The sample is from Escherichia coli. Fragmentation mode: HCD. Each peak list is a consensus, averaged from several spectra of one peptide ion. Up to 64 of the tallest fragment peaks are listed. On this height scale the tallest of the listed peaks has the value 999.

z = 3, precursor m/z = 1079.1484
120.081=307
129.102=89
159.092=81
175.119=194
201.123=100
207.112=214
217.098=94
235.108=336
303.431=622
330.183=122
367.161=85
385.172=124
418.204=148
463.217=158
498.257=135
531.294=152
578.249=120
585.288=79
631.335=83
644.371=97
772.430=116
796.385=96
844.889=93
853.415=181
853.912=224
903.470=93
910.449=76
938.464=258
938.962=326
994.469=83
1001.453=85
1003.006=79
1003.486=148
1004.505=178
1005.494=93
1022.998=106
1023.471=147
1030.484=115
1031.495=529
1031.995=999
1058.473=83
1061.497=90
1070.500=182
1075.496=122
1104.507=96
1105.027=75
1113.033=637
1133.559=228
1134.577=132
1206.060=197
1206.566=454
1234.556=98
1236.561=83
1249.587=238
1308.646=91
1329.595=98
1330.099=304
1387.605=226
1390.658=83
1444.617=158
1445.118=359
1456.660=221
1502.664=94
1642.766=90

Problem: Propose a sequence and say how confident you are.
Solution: FSLDDC[Carbamidomethyl]SWYGEGINSNEKETMQILNER
Reliability: very strong

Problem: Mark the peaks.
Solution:
- 175.119: y1
- 418.204: y3
- 531.294: y4
- 644.371: y5
- 772.430: y6
- 903.470: y7
- 1004.505: y8
- 1133.559: y9
- 631.335: y10^2
- 796.385: y13^2
- 853.415: y14^2
- 938.464: y16^2
- 1003.006: y17^2
- 1031.495: y18^2
- 1113.033: y19^2
- 1206.060: y20^2
- 1249.587: y21^2
- 1329.595: y22^2
- 1444.617: y24^2
- 235.108: b2
- 463.217: b4
- 578.249: b5
- 844.889: y14-17^2
- 994.469: y17-17^2
- 1022.998: y18-17^2
- 1104.507: y19-17^2
- 217.098: b2-18
- 330.183: b3-18
- 207.112: a2
- 201.123: SL internal
- 120.081: Imm-F
- 159.092: Imm-W
- 853.912: y14^2 13C
- 938.962: y16^2 13C
- 1005.494: y8 13C
- 1031.995: y18^2 13C
- 1134.577: y9 13C
- 1206.566: y20^2 13C
- 1330.099: y22^2 13C
- 1445.118: y24^2 13C